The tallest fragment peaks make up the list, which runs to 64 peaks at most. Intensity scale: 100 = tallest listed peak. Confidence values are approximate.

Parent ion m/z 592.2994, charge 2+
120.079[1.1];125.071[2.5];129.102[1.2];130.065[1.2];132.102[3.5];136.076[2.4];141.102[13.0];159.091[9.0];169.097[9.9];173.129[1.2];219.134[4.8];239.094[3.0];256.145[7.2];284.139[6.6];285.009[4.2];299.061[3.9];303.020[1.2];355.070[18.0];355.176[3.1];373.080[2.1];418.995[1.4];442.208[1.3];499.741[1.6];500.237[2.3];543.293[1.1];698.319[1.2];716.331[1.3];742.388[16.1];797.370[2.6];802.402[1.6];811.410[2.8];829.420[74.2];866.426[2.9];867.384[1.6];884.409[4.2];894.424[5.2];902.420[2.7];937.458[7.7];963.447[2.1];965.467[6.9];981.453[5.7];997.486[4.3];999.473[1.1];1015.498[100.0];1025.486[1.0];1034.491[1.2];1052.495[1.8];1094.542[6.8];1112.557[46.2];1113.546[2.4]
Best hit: APWSGRFYSL
Conf.: very high
Modified residues: none
Precursor mass error: +1.7 ppm
Taxon: Homo sapiens
Measured neutral mass: 1182.584 Da
Peak identities: 132.102 y1, 219.134 y2, 742.388 y6, 829.420 y7, 1015.498 y8, 1112.557 y9, 169.097 b2, 355.176 b3, 442.208 b4, 802.402 b7, 965.467 b8, 1052.495 b9, 811.410 y7-H2O, 997.486 y8-H2O, 499.741 y8-NH3^2+, 1094.542 y9-H2O, 1034.491 b9-H2O, 141.102 a2, 256.145 int PW-CO, 284.139 int PW, 120.079 imm. F, 136.076 imm. Y, 159.091 imm. W

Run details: Origin (species): Homo sapiens. Recorded for this sample: strain: C1R.B*07:02; material: B-lymphoblastoid cells; genotype: transfected with HLA-B*07:02; treatment: uninfected; extract: HLA class I peptides immunopurified with W6/32 antibody; fraction: pool 6. Digestion protocol: none (no protease). The peptides were measured on Q Exactive.